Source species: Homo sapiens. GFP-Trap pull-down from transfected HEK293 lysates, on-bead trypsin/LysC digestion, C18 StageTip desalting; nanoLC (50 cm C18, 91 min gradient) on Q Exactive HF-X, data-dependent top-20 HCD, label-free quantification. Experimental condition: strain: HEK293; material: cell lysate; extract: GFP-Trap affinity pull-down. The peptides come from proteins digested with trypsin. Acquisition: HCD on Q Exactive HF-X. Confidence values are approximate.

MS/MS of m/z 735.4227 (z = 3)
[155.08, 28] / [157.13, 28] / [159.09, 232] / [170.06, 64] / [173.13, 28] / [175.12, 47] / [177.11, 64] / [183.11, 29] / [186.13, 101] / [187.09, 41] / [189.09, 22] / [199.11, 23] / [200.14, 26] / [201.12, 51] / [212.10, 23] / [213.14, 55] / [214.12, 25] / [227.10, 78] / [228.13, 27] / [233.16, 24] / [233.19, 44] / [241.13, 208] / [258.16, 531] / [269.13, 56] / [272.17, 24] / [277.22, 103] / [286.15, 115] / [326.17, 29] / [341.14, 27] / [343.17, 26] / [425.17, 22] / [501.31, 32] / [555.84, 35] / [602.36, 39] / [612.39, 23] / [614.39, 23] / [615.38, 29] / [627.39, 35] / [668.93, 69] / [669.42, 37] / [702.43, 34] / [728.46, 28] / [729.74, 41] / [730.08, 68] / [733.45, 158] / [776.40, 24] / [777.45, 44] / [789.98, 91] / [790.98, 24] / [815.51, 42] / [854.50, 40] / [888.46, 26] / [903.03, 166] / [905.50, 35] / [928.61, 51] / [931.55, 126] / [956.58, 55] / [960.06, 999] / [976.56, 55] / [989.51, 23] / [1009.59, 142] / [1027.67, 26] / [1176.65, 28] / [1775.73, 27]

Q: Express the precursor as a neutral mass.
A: 2203.246 Da = 3 × (m/z − 1.00728).

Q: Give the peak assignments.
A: y(1) +R = 175.12, y(2) +P = 272.17, y(3)++ +V = 186.13, y(11)++ = 555.84, y(12)++ +I = 612.39, y(13)++ +L = 668.93, y(14)++ +E = 733.45, y(15)++ +I = 789.98, y(16)++ +E = 854.50, y(17)++ +P = 903.03, y(18)++ +G = 931.55, y(19)++ +G = 960.06, y(20)++ +V = 1009.59, b(2) +WV = 286.15, b(3) +G = 343.17, a(2) = 258.16, parent-NH3+++ = 729.74, int(GP) = 155.08, int(PE-CO) = 199.11, int(GGP) = 212.10, int(VGG) = 214.12, int(PE) = 227.10, int(GGPE) = 341.14, imm W = 159.09, parent-NH3+++ isotope = 730.08

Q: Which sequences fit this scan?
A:
- WVGGPEIELIAIATGGRIVPR - very strong

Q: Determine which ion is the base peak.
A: m/z 960.06 is due to y(19)++, that is, the last 19 residues (GGPEIELIAIATGGRIVPR), charge 2+.

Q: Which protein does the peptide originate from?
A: T-complex protein 1 subunit epsilon (CCT5, P48643), residues 324 to 344.